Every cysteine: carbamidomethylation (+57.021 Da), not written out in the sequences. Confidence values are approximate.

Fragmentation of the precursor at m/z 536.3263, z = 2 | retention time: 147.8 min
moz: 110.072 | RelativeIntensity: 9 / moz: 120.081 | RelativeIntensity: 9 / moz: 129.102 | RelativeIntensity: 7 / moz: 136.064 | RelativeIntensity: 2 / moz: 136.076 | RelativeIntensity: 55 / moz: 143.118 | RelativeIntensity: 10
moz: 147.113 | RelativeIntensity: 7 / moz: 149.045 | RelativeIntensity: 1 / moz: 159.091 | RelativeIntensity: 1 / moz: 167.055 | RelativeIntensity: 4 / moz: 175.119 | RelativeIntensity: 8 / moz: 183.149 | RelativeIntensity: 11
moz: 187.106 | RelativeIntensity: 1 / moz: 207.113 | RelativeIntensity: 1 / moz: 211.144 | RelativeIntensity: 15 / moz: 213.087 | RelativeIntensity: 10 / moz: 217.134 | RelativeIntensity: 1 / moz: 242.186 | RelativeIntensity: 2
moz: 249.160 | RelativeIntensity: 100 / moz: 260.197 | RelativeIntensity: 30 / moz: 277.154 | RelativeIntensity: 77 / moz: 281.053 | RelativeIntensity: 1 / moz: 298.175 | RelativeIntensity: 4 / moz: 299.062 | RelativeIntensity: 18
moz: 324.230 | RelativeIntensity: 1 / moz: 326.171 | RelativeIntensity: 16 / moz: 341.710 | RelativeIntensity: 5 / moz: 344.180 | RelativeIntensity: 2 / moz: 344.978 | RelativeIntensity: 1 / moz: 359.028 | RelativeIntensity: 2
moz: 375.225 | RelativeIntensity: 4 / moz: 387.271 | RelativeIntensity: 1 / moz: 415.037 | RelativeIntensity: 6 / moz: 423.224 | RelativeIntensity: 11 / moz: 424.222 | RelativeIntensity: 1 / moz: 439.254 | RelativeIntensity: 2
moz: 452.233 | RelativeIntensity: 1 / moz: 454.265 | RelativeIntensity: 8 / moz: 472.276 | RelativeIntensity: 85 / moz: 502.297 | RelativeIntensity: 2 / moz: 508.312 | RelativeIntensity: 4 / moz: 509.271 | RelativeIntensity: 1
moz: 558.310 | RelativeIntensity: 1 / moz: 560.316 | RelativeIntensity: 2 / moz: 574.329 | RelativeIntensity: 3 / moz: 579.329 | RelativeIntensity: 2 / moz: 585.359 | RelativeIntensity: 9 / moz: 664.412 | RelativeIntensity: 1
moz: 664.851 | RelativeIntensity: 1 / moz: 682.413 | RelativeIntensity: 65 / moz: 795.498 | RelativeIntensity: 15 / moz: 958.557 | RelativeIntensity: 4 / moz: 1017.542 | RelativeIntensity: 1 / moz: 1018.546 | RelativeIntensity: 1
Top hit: IYIPLPDLK
ID confidence: 99%
Modifications: none
Formula: C53H86N10O13
Error: +0.4 ppm
Explained intensity: 84%
Backbone bonds with an ion: 8 of 8
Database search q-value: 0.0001
Labelled peaks:
a2	249.160
y4	472.276
b2	277.154
y6	682.413
immonium Y	136.076
y2	260.197
int LPD	326.171
int IP	211.144
y7	795.498
int IP-CO	183.149
int PLPD	423.224
int PD	213.087
y5	585.359
y4-H2O	454.265
y1	147.113
y1-H2O	129.102
y6 2+	341.710
y8	958.557
y3	375.225
int LPDL	439.254
y2-H2O	242.186
int IPL	324.230

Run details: Protein cleavage by trypsin. Mass spectrometer used: Q Exactive.